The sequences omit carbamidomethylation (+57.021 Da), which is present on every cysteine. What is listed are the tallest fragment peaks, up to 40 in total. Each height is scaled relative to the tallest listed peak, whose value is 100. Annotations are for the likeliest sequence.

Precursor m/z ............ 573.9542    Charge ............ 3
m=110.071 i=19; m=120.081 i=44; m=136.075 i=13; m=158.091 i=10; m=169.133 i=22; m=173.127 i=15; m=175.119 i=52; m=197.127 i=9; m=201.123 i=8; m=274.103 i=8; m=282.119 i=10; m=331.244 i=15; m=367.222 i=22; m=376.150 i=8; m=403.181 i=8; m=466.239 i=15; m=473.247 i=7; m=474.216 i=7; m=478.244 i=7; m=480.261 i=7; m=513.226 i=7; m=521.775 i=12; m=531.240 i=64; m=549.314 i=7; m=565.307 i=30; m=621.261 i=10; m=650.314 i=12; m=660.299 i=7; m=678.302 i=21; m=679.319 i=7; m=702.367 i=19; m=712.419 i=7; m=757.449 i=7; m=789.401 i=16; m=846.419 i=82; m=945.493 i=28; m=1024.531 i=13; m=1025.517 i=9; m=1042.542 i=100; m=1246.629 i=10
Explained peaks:
175.119,y1
466.239,y3
565.307,y4
702.367,y5
789.401,y6
846.419,y7
945.493,y8
473.247,y8++
1042.542,y9
521.775,y9++
1246.629,y11
201.123,b2
403.181,b4
474.216,b5
531.240,b6
678.302,b7
158.091,y1-NH3
1024.531,y9-H2O
1025.517,y9-NH3
513.226,b6-H2O
660.299,b7-H2O
173.127,a2
650.314,a7
169.133,PV-CO internal
197.127,PV internal
274.103,ASD internal
282.119,GSH internal
110.071,H immonium
120.081,F immonium
136.075,Y immonium
Interpretation: [Dimethyl]-TASDAGFPVGSHVQYR
Posterior probability: 90%
Lower-ranked matches: nothing close
Modified residues: dimethylation on the N-terminus
Calculated monoisotopic mass: 1718.8376 Da
Error: +1.8 ppm
Bonds covered: 12 of 15
Protein: Seizure 6-like protein 2 (Sez6l2, Q4V9Z5)
Position in protein: 717-732
Residues the ladder does not order: T1-A2, S3-D4, Q14-Y15

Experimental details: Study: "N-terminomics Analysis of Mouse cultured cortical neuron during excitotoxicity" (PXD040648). The sample originates from Mus musculus. RIPA lysates, acetone precipitation, reduction/alkylation, light/heavy formaldehyde dimethylation, 1:1 mixing, trypsin digestion, polyglycerol-aldehyde negative selection of N-terminal peptides (TAILS), SDB-RPS desalting, fractionation, LC-MS/MS on LTQ-Orbitrap. Sample details: strain: C57BL/6; material: primary cortical neurons (embryonic, 7 days in vitro); medium: neurobasal medium with B27; extract: N-terminal peptide enrichment (TAILS); fraction: fraction 2. Proteolysis was carried out with trypsin. Which instrument and fragmentation? LTQ Orbitrap and HCD.